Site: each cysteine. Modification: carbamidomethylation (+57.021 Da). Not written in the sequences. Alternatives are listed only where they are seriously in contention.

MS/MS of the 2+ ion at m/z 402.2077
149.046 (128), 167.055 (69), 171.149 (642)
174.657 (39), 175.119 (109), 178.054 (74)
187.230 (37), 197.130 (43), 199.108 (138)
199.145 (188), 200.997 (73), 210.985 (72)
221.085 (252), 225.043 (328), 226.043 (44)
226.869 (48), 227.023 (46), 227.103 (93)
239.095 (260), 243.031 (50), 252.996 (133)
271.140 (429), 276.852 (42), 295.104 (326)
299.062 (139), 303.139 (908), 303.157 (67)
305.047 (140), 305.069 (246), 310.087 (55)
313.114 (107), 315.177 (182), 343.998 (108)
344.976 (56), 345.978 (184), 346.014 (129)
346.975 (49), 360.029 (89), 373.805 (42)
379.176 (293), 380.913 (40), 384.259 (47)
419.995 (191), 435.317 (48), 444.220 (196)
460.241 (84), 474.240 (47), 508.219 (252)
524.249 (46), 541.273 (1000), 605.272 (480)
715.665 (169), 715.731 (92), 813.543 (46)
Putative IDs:
1. VVPEGM(ox)R | 90%
Modifications: oxidation on M6; Chemical formula: C33H58N10O11S; Monoisotopic mass: 802.4007 Da; Error: +0.2 ppm; Intensity explained: 51%; Protein match: Complement C3 (C3, P01027); Location: 931-937; Taxon: Mus musculus; Measured neutral mass: 802.401 Da
Annotation: 171.15 is a2, 175.12 is y1, 199.15 is b2, 271.14 is y5-CH4SO²⁺, 303.14 is y5²⁺, 315.18 is y3-CH4SO, 379.18 is y3, 444.22 is y4-CH4SO, 508.22 is y4, 541.27 is y5-CH4SO, 605.27 is y5

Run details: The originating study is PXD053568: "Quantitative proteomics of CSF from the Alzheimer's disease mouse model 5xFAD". The sample derives from Mus musculus. The study tests how amyloid pathology in the 5xFAD Alzheimer's disease mouse model changes the cerebrospinal fluid proteome, using an improved CSF collection method. CSF from 7-month-old 5xFAD mice and wild-type littermates (n = 5 each) was analysed by label-free LC-MS/MS with both data-dependent and data-independent acquisition. Proteins were digested with trypsin. Instrument = Q Exactive HF; fragmentation = HCD.